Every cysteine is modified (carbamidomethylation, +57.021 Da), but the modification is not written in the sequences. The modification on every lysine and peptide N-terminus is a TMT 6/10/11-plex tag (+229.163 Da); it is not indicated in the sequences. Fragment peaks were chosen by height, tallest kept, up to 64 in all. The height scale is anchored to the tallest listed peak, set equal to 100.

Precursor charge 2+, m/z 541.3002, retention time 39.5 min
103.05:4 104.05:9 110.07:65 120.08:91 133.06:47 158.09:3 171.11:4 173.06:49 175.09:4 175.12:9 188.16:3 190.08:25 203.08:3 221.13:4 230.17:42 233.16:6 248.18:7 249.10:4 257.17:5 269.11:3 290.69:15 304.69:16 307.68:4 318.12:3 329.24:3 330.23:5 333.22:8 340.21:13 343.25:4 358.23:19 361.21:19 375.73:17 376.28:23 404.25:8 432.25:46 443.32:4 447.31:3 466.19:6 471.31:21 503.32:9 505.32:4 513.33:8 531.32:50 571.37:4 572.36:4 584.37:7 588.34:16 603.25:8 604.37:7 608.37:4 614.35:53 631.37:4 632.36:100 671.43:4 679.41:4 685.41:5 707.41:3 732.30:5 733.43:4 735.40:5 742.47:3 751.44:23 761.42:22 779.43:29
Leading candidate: MAVTFIGN [0.99]
Molecular formula: C46[13C]4H81N10[15N]O13S | Error: +1.7 ppm | Intensity explained: 63% | Bond coverage: 7 of 7 | Protein's organism: Homo sapiens | Neutral mass: 1080.586 Da | Termini: one end was not made by the enzyme
Annotated peaks: 104.05 -> imm M | 120.08 -> imm F | 133.06 -> y1 | 171.11 -> AV internal | 173.06 -> y2-NH3 | 190.08 -> y2 | 230.17 -> intact tag | 333.22 -> a1 | 361.21 -> b1 | 404.25 -> a2 | 432.25 -> b2 | 503.32 -> a3 | 531.32 -> b3 | 604.37 -> a4 | 614.35 -> b4-H2O | 632.36 -> b4 | 751.44 -> a5 | 761.42 -> b5-H2O | 779.43 -> b5

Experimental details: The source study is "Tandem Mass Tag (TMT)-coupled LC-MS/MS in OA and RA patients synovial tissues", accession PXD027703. Sample organism: Homo sapiens. Experimental condition: run type: fraction series; material: synovial tissue; mixed groups: rheumatoid arthritis pools and osteoarthritis pools; extract: high pH reversed-phase peptide fraction. The protease here was trypsin. The fragmentation method was HCD, and the measurements were made on Q Exactive.